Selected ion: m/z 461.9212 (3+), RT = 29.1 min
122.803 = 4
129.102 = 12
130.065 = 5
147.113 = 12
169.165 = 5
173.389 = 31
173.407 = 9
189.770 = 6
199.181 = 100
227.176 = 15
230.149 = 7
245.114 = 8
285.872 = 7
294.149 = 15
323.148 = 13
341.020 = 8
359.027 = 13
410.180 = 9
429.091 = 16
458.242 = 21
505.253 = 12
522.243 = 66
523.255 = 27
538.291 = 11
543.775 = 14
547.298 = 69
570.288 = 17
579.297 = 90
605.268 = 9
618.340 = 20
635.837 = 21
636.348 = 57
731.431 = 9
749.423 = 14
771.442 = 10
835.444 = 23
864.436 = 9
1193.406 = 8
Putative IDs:
1. LIAGGHSLLPMM(ox)K | 0.90
2. LIAGGHSLLPM(ox)MK | 0.10
Too few site-determining ions to place the modification firmly.
Mods: oxidation on M12; Calculated mass: 1382.7414 Da; Precursor mass error: +0.3 ppm; Intensity explained: 72%; Bonds covered: 8 of 12; Observed mass: 1382.742 Da
Interpreted peaks, assuming the first: 147.113 -> y1, 294.149 -> y2, 522.243 -> y4, 835.444 -> y7, 543.775 -> y10²⁺, 579.297 -> y11²⁺, 635.837 -> y12²⁺, 227.176 -> b2, 636.348 -> b7, 129.102 -> y1-H2O, 230.149 -> y2-CH4SO, 458.242 -> y4-CH4SO, 771.442 -> y7-CH4SO, 547.298 -> y11-CH4SO²⁺, 570.288 -> y11-H2O²⁺, 618.340 -> b7-H2O, 199.181 -> a2, 323.148 -> AGGH internal

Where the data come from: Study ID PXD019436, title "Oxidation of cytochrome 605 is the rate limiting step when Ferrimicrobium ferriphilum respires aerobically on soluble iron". The sample analysed here came from Ferrimicrobium acidiphilum DSM 19497. Conditions of this sample: run type: fraction series; strain: DSM 19497; material: cells; fraction: basic reverse phase fraction 05. Proteolysis was carried out with trypsin. Instrument = Orbitrap Fusion; fragmentation = HCD.